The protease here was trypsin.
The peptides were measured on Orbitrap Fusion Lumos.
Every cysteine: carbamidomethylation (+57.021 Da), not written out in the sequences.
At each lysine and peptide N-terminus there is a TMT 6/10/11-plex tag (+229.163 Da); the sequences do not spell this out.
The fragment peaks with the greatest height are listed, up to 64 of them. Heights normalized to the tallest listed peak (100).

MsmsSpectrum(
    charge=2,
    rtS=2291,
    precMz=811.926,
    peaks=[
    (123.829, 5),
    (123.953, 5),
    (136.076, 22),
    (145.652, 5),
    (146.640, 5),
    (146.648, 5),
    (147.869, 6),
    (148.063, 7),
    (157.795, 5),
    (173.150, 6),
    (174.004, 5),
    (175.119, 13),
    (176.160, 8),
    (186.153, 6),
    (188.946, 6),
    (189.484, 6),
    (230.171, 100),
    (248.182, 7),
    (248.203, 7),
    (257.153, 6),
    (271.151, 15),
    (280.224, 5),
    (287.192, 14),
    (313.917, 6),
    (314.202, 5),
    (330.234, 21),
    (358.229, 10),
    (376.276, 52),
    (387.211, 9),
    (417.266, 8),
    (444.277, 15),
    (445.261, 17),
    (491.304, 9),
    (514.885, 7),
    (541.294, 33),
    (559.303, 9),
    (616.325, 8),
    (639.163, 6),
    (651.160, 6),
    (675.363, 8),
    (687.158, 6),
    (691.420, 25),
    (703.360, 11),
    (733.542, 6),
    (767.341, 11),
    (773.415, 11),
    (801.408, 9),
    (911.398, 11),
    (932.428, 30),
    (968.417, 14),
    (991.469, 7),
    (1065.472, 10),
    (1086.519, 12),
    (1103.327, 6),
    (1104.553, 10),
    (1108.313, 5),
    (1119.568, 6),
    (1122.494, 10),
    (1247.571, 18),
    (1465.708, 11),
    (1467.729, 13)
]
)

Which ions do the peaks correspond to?
* 376.28 = y1+ +K
* 491.30 = y2+ +D
* 691.42 = y4+ +SL
* 287.19 = b1+ +G
* 358.23 = b2+ +A
* 445.26 = b3+ +S
* 559.30 = b5+ +GG
* 616.33 = b6+ +G
* 703.36 = b7+ +S
* 932.43 = b10+ +GGD
* 1247.57 = b13+ +SLD
* 541.29 = b5-H2O+
* 330.23 = a2+
* 417.27 = a3+
* 675.36 = a7+
* 230.17 = cleaved tag

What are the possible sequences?
1. GASGGGSGGDSLDK, probability 99%

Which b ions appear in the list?
b1, b2, b3, b5, b6, b7, b10 and b13.

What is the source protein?
4'-phosphopantetheine phosphatase (Pank4, Q80YV4), residues 5 to 18.

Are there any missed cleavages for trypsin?
No site was missed.